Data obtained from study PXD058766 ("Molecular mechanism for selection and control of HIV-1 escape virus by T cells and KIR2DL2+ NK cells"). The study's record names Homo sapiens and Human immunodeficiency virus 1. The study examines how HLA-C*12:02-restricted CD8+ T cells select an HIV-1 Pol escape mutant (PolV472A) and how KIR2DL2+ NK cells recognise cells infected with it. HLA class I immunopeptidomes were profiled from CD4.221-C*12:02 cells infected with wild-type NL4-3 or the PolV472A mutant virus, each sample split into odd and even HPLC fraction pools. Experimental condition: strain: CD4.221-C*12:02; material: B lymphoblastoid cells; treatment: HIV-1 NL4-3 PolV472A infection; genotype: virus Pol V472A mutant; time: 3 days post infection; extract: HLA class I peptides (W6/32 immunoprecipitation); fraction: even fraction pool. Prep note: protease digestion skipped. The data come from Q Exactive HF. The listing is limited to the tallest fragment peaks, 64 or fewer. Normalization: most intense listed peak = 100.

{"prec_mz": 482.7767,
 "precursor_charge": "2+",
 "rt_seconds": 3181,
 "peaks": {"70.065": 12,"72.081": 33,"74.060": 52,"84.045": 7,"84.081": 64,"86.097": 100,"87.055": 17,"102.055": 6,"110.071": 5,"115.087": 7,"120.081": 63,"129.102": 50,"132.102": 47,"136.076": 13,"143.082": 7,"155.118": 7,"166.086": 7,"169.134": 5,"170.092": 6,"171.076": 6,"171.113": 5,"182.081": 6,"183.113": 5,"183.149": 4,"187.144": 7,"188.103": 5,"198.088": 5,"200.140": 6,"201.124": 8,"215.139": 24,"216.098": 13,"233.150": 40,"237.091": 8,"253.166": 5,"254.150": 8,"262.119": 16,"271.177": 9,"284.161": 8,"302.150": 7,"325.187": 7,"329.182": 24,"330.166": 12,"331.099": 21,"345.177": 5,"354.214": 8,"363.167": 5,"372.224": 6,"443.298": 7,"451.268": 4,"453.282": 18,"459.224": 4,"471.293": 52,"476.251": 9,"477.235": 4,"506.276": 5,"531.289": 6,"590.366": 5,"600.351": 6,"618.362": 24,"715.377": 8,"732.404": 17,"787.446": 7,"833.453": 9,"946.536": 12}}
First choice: KAATVFNTL (confident)
Precursor error: -0.1 ppm; Share of listed intensity explained: 76%; Cleavages seen: 7 of 8; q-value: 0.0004; Neutral mass: 963.539 Da; Order taken from the database: K1-A2
Labelled peaks: {"72.081": "immonium V", "74.060": "immonium T", "84.081": "immonium K-NH3", "86.097": "immonium L/I", "87.055": "immonium N", "115.087": "internal AA-CO", "120.081": "immonium F", "132.102": "y1", "143.082": "internal AA", "183.113": "b2-NH3", "188.103": "internal NT-CO", "198.088": "internal NT-H2O", "200.140": "b2", "201.124": "internal TV", "215.139": "y2-H2O", "216.098": "internal NT", "233.150": "y2", "253.166": "b3-H2O", "254.150": "b3-NH3", "262.119": "internal FN", "271.177": "b3", "329.182": "y3-H2O", "330.166": "y3-NH3", "354.214": "b4-H2O", "363.167": "internal FNT", "372.224": "b4", "443.298": "a5", "453.282": "b5-H2O", "471.293": "b5", "476.251": "y4-H2O", "477.235": "y4-NH3", "590.366": "a6", "600.351": "b6-H2O", "618.362": "b6", "715.377": "b7-NH3", "732.404": "b7", "833.453": "b8"}